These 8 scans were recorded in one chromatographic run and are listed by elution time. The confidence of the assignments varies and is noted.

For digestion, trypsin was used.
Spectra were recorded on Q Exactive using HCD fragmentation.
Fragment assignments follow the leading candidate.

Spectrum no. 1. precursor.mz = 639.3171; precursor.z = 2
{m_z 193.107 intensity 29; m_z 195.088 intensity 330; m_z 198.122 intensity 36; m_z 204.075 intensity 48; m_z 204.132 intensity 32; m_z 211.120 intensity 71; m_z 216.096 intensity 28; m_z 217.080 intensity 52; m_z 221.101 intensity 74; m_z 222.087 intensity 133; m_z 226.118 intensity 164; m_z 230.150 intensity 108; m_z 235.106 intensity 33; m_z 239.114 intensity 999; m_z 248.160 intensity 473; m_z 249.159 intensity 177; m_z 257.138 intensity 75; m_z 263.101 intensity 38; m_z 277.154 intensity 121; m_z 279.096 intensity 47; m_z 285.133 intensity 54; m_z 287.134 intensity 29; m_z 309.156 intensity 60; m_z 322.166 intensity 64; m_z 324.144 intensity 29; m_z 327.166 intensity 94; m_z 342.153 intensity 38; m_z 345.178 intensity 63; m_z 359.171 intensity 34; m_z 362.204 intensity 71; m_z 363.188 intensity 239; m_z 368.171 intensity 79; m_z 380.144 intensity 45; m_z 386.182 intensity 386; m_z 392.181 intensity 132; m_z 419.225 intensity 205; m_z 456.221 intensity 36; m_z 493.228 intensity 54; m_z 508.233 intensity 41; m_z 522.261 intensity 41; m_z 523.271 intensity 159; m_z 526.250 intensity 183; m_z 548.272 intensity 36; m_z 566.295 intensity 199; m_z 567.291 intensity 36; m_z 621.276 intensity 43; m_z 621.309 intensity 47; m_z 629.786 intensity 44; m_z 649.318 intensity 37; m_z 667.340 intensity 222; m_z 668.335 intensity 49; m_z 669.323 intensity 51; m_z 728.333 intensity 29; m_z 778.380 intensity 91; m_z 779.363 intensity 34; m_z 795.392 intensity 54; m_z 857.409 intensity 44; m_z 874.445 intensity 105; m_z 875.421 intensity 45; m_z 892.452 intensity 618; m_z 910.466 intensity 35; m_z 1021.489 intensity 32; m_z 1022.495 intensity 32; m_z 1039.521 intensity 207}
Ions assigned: 198.122 = int PQ-CO, 211.120 = a2, 216.096 = int GGT, 221.101 = b2-H2O, 226.118 = int PQ, 230.150 = y2-H2O, 239.114 = b2, 248.160 = y2, 257.138 = int HF-CO, 285.133 = int HF, 309.156 = int PQT-H2O, 327.166 = int PQT, 345.178 = y4-NH3, 362.204 = y4, 368.171 = b3-H2O, 386.182 = b3, 419.225 = y5, 566.295 = y6, 667.340 = y7, 778.380 = y8-NH3, 795.392 = y8, 874.445 = y9-H2O, 875.421 = y9-NH3, 892.452 = y9, 1022.495 = y10-NH3, 1039.521 = y10
Candidate: THFPQTFGGGTK - 99%
Modifications: none
Matched intensity: 63%
Precursor neutral mass: 1276.620 Da
Residues the ladder does not order: T1-H2, T11-K12

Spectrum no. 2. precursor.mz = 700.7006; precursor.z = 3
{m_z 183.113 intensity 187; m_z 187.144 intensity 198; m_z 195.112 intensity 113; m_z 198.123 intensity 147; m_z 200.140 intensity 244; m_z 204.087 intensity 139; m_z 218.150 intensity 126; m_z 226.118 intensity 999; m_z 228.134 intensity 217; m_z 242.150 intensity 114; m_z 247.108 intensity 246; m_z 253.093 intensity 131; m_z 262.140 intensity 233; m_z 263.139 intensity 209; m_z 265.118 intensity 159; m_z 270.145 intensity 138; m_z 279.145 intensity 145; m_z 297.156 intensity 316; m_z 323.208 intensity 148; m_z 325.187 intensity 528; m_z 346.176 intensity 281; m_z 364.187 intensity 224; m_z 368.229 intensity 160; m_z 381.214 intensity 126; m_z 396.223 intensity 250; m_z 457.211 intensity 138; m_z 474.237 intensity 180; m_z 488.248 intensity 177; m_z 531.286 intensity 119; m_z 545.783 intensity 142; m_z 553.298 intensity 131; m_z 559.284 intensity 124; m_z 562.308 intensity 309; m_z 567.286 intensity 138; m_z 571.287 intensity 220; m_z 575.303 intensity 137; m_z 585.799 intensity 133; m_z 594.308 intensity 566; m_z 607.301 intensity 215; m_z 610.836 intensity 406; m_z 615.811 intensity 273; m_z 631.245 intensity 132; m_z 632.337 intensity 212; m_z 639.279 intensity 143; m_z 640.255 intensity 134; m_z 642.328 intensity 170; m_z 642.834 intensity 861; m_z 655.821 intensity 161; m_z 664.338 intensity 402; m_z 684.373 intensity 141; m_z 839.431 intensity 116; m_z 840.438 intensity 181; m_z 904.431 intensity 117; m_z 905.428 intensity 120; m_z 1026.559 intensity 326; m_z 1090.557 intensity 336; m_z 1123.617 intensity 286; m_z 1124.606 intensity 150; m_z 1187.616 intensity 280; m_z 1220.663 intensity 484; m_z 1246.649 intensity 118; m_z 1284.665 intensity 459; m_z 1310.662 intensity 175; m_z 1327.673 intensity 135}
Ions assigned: no assignments
Candidate: unassigned
Precursor neutral mass: 2099.080 Da

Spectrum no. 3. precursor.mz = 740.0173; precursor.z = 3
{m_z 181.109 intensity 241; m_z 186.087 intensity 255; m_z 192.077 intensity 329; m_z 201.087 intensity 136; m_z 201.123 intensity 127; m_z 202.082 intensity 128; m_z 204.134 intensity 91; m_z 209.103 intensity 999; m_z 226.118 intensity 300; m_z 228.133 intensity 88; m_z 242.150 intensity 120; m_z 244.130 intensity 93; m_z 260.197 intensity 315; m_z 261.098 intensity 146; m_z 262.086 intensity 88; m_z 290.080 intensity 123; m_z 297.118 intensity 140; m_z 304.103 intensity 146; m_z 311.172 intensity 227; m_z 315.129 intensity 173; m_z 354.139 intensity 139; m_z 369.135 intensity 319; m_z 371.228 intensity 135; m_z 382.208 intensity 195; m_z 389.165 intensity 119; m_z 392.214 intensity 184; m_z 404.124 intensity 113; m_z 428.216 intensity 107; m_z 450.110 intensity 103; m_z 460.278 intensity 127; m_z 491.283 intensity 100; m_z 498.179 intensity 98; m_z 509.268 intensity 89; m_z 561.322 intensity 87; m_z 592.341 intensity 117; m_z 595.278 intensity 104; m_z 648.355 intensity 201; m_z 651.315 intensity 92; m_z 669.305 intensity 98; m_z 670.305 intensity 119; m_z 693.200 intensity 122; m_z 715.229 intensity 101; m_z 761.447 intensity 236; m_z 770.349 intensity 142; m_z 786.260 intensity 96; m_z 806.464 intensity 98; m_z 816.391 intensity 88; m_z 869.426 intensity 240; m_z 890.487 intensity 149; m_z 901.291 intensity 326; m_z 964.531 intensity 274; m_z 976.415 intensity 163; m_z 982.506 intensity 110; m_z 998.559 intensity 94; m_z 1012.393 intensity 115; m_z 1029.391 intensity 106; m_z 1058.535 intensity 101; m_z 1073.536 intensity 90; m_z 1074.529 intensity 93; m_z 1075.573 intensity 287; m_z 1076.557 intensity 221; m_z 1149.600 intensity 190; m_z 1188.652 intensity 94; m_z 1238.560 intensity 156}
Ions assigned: 181.109 = a2, 209.103 = b2, 260.197 = y2, 297.118 = int NAE-H2O, 315.129 = int NAE, 369.135 = b3, 371.228 = y3-H2O, 389.165 = int STAE, 404.124 = int C[Carbamidomethyl]GAD, 428.216 = int INAE, 450.110 = int C[Carbamidomethyl]EC[Carbamidomethyl], 460.278 = y4, 498.179 = b4, 561.322 = y5, 648.355 = y6, 715.229 = b6, 761.447 = y7, 786.260 = b7, 890.487 = y8, 901.291 = b8, 1029.391 = b9, 1058.535 = y10-NH3, 1075.573 = y10, 1188.652 = y11
Candidate: AHC[Carbamidomethyl]EC[Carbamidomethyl]GADKINAELSTAEIK as its M+1 isotope - 99%
Modifications: carbamidomethylation on C3 and carbamidomethylation on C5
Matched intensity: 45%
Precursor neutral mass: 2217.030 Da (M+1 peak)
Residues the ladder does not order: A1-H2, C5-G6, N11-A12, A17-E18, I19-K20

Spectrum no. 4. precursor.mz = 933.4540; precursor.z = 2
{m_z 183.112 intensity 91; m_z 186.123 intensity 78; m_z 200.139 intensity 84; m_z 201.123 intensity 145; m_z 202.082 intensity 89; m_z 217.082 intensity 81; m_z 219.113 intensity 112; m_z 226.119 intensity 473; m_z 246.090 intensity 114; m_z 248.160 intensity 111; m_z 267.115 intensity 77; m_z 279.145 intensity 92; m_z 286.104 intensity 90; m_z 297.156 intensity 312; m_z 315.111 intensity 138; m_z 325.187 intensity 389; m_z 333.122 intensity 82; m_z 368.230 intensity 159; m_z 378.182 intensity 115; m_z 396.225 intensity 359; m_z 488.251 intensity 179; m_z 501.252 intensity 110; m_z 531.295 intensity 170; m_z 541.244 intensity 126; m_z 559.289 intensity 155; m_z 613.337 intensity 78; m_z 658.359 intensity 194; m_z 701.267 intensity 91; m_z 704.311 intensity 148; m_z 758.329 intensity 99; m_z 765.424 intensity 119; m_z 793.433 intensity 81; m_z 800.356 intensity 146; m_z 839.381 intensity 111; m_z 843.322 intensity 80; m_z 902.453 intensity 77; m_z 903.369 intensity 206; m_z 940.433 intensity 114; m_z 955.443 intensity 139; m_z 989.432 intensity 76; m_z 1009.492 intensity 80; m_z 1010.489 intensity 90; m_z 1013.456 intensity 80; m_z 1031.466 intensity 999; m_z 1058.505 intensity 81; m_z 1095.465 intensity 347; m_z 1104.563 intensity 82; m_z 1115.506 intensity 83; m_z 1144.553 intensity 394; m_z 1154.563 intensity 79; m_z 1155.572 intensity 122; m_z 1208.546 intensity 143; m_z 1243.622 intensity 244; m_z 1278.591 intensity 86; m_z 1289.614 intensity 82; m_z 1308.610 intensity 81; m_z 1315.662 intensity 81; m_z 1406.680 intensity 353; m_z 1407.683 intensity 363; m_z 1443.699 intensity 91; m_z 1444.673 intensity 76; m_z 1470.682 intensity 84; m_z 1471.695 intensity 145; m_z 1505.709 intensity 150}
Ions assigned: 248.160 = y2, 279.145 = b3-H2O, 297.156 = b3, 325.187 = int PQV, 368.230 = a4, 396.225 = b4, 488.251 = int PQVY, 531.295 = a5, 559.289 = b5, 658.359 = b6, 1031.466 = y9-CH4SO, 1095.465 = y9, 1144.553 = y10-CH4SO, 1208.546 = y10, 1243.622 = y11-CH4SO, 1289.614 = y11-H2O, 1406.680 = y12-CH4SO, 1407.683 = y12-CH4SO iso1, 1470.682 = y12, 1471.695 = y12 iso1
Candidate: APQVYVLPPPEEEM[Oxidation]TK with a sodium ion in place of a proton (+21.982 Da) (unlocalised) - 40%
Precursor neutral mass: 1864.893 Da

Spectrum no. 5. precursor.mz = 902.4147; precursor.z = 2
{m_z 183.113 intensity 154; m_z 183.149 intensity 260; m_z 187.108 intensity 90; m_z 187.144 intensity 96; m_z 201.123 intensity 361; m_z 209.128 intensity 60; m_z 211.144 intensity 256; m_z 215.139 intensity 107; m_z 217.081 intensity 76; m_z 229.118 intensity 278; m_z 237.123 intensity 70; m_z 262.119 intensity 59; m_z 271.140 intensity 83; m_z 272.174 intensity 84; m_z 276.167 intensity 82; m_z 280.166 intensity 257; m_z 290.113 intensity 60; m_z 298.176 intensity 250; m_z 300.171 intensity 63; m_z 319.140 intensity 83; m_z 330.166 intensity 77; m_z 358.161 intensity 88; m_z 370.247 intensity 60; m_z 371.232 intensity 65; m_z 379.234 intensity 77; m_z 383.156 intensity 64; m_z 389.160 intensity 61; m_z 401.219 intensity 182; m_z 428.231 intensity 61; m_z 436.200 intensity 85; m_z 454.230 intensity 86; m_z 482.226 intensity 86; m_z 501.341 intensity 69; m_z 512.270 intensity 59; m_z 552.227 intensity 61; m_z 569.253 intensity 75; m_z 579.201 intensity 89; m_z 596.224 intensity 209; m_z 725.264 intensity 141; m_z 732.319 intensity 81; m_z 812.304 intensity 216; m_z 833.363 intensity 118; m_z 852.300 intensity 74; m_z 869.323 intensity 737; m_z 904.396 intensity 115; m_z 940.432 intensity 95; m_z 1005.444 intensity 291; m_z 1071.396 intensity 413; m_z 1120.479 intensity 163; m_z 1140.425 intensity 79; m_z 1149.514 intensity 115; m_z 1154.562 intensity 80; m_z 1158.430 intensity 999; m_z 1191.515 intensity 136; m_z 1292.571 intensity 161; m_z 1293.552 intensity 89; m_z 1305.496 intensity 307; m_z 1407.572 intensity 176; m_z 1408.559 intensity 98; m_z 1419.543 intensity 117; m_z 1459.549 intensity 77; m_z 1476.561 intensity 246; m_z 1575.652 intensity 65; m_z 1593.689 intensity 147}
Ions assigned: 183.149 = a2, 211.144 = b2, 280.166 = b3-H2O, 298.176 = b3, 379.234 = b4-H2O, 389.160 = y3-NH3, 512.270 = b5, 552.227 = y4-NH3, 569.253 = y4, 732.319 = y5, 833.363 = y6, 904.396 = y7, 1005.444 = y8, 1120.479 = y9, 1191.515 = y10, 1292.571 = y11, 1407.572 = y12, 1575.652 = y14-H2O, 1593.689 = y14
Candidate: [Delta:H(2)C(2)]-IASVDTADTATYYC[Carbamidomethyl]AR - 85%
Modifications: an acetaldehyde adduct on the N-terminus and carbamidomethylation on C14
Matched intensity: 29%
Precursor neutral mass: 1802.815 Da
Residues the ladder does not order: I1-A2, Y13-R16

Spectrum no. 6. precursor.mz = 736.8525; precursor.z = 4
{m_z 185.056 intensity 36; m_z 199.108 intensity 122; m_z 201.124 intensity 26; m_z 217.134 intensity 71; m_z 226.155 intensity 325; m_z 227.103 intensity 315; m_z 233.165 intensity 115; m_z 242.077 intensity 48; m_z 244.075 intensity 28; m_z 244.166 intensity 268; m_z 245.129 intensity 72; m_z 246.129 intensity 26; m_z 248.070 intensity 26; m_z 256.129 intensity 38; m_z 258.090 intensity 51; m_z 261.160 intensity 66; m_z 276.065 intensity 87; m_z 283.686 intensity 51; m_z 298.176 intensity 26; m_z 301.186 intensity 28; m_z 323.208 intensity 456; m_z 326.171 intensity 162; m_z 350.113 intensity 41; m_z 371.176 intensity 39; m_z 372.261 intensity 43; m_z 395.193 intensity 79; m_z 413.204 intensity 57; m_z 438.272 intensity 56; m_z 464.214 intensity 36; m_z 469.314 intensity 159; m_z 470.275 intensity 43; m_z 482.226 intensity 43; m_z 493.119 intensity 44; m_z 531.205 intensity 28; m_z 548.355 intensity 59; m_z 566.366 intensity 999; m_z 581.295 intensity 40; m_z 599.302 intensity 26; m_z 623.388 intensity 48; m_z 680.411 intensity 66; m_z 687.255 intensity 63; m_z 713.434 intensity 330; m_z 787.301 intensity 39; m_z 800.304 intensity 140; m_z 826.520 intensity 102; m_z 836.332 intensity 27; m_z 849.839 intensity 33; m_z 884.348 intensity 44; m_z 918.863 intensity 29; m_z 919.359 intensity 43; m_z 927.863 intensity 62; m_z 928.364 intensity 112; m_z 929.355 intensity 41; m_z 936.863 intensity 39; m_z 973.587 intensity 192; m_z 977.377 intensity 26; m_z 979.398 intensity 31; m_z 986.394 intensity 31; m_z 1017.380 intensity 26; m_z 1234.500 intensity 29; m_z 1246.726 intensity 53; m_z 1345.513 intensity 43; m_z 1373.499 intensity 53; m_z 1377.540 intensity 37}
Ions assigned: no assignments
Candidate: no peptide assigned
Precursor neutral mass: 2943.381 Da

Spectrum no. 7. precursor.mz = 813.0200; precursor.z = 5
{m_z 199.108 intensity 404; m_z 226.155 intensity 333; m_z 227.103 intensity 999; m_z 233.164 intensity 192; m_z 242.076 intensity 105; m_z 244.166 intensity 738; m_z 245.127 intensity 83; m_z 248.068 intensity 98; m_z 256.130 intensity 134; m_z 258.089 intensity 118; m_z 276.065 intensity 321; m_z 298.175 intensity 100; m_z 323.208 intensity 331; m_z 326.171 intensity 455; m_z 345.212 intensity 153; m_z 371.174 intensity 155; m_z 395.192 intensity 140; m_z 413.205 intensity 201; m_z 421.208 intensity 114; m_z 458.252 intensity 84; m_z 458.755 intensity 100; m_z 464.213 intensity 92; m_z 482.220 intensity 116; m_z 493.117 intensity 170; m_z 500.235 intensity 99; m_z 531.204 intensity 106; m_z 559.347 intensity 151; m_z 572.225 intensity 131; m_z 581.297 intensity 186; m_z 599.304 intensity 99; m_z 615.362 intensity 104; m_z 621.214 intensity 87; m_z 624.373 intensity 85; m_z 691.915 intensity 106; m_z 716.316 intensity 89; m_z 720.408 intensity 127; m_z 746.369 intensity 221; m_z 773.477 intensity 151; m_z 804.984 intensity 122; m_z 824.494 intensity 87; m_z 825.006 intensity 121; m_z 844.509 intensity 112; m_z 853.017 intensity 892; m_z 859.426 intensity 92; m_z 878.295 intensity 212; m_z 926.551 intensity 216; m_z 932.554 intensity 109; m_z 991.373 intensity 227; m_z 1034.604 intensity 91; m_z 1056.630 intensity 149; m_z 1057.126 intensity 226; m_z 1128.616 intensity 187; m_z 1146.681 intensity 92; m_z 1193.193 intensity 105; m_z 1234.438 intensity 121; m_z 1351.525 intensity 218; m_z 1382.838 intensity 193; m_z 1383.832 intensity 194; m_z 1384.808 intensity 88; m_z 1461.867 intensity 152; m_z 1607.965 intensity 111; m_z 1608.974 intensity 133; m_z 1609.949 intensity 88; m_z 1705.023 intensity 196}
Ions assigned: 226.155 = y2-H2O, 244.166 = y2, 248.068 = a2, 276.065 = b2, 298.175 = int TVP, 323.208 = int PPK, 326.171 = int VPE, 345.212 = y3, 371.174 = int PC[Carbamidomethyl]I, 413.205 = int PEVS, 421.208 = int SSVF, 493.117 = b4, 500.235 = int PEVSS, 531.204 = int PC[Carbamidomethyl]IC[Carbamidomethyl], 559.347 = y5, 599.304 = int PEVSSV, 621.214 = b5, 691.915 = y12²⁺, 720.408 = int PPKPK[Carbamidomethyl]D, 773.477 = y7, 844.509 = y15-NH3²⁺, 853.017 = y15²⁺, 878.295 = b7, 926.551 = y16²⁺, 991.373 = b8, 1056.630 = y18²⁺, 1057.126 = y18²⁺ iso1, 1193.193 = y21²⁺, 1234.438 = b10-H2O, 1351.525 = b11, 1607.965 = y14, 1608.974 = y14 iso1, 1705.023 = y15
Candidate: DC[Carbamidomethyl]GC[Carbamidomethyl]KPC[Carbamidomethyl]IC[Carbamidomethyl]TVPEVSSVFIFPPKPK[Carbamidomethyl]DVLTITLTPK - 30%; alternatively DC[Carbamidomethyl]GC[Carbamidomethyl]KPC[Carbamidomethyl]IC[Carbamidomethyl]TVPEVSSVFIFPPKPKD[Carbamidomethyl]VLTITLTPK - 5%
Precursor neutral mass: 4060.064 Da

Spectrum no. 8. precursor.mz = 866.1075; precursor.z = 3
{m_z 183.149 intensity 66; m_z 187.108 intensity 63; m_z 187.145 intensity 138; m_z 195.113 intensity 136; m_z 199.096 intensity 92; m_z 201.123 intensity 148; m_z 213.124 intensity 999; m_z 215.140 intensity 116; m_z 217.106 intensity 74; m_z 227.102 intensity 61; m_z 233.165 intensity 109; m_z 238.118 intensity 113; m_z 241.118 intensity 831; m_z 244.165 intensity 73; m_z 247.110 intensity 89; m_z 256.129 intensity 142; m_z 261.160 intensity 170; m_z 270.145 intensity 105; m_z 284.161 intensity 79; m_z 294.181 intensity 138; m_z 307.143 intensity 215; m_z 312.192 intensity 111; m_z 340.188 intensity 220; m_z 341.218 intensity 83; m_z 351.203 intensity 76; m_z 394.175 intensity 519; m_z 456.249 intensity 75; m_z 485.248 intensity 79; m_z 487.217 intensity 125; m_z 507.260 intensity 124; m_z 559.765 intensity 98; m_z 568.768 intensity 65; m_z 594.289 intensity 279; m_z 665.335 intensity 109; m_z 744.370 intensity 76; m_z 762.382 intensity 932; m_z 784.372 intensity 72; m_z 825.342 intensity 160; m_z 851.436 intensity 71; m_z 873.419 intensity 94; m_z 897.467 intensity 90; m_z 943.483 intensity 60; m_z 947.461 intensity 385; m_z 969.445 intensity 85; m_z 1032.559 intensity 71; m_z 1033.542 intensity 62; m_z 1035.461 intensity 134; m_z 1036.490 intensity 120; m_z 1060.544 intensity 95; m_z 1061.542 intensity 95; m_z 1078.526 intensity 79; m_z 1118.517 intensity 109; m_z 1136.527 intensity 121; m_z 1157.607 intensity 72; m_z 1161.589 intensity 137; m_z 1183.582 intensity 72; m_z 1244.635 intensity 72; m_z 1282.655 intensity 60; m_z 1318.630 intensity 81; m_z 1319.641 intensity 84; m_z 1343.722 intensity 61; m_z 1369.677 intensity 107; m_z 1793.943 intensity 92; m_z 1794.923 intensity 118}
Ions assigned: 238.118 = int PAS-H2O, 256.129 = int PAS, 294.181 = int PLT-H2O, 307.143 = y2, 312.192 = int PLT, 394.175 = y3, 456.249 = int PASIS, 507.260 = y4, 594.289 = y5, 665.335 = y6, 744.370 = y7-H2O, 762.382 = y7, 825.342 = b7, 873.419 = y8-NH3, 947.461 = y9, 1035.461 = b9, 1060.544 = y10, 1061.542 = y10 iso1, 1118.517 = b10-H2O, 1136.527 = b10, 1161.589 = y11, 1318.630 = b12-H2O, 1319.641 = b12-H2O iso1
Candidate: DIELTQSPLTLSVTIGQPASISC[Carbamidomethyl]K and a potassium ion in place of a proton (+37.956 Da), position not fixed by the fragments - 90%
Precursor neutral mass: 2595.301 Da